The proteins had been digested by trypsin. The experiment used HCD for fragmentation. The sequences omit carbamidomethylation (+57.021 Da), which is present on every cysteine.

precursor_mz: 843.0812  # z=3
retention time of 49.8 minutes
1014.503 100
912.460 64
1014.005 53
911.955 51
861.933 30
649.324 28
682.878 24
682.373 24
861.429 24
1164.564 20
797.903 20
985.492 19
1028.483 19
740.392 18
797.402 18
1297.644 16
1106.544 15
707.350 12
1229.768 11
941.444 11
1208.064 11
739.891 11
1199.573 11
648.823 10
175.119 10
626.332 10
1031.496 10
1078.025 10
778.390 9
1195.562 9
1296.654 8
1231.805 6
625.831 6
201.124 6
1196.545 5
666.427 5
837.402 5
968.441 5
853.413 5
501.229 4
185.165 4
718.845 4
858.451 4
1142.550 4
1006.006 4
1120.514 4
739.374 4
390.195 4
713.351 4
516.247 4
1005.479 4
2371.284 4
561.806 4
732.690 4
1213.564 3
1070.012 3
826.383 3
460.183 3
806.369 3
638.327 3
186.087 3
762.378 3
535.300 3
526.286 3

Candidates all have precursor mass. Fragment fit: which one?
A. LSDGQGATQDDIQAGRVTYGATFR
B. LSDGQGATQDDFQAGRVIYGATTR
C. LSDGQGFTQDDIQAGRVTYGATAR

C
Number of matched b and y ions: 7 for A, 7 for B and 18 for C.

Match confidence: almost certain, 99%
Fragment ions:
* 1014.50 = y19^2+ isotope
* 912.46 = y17^2+ isotope
* 1014.01 = y19^2+
* 911.96 = y17^2+
* 861.93 = y16^2+ isotope
* 682.88 = y13^2+ isotope
* 682.37 = y13^2+
* 861.43 = y16^2+
* 797.90 = y15^2+ isotope
* 985.49 = y18^2+
* 740.39 = y14^2+ isotope
* 797.40 = y15^2+
* 1106.54 = y21^2+
* 739.89 = y14^2+
* 175.12 = y1
* 1078.03 = y20^2+
* 625.83 = y12^2+
* 201.12 = b2
* 837.40 = precursor-17^3+
* 501.23 = b5
* 739.37 = y7
* 1005.48 = y19-17^2+
* 561.81 = y11^2+
* 806.37 = b8
* 638.33 = y6
* 526.29 = y10^2+